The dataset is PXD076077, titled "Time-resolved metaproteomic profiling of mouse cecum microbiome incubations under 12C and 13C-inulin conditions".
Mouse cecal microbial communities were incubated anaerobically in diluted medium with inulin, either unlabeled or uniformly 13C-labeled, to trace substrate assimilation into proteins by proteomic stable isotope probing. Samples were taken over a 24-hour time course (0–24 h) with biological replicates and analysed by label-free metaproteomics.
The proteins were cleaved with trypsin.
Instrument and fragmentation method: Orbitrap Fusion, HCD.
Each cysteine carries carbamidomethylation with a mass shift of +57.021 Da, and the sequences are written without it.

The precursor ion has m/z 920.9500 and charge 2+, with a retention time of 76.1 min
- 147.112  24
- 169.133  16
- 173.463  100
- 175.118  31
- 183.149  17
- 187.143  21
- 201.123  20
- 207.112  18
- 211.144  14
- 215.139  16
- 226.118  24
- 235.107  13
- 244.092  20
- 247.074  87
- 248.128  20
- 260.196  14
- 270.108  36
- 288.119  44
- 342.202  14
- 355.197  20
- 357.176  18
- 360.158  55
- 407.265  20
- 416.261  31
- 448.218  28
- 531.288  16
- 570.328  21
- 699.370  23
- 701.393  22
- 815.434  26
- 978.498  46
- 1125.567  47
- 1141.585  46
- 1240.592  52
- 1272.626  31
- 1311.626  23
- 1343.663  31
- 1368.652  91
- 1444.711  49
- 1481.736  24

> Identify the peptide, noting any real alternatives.
MDILGADFYNAVDQIR, probability 0.99

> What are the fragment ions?
* 1368.652 = y12
* 247.074 = b2
* 360.158 = b3
* 1240.592 = y10
* 1125.567 = y9
* 978.498 = y8
* 175.118 = y1
* 416.261 = y3
* 448.218 = int. YNAV
* 815.434 = y7
* 1481.736 = y13
* 1311.626 = y11
* 701.393 = y6
* 244.092 = int. DQ
* 357.176 = int. DQI
* 531.288 = y4
* 342.202 = int. DIL

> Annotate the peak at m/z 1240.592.
m/z 1240.592: y10, the last 10 residues (DFYNAVDQIR), charge 1+.

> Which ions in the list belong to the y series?
y1, y3, y4, y6, y7, y8, y9, y10, y11, y12 and y13.

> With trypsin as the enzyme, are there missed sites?
Missed sites: 0.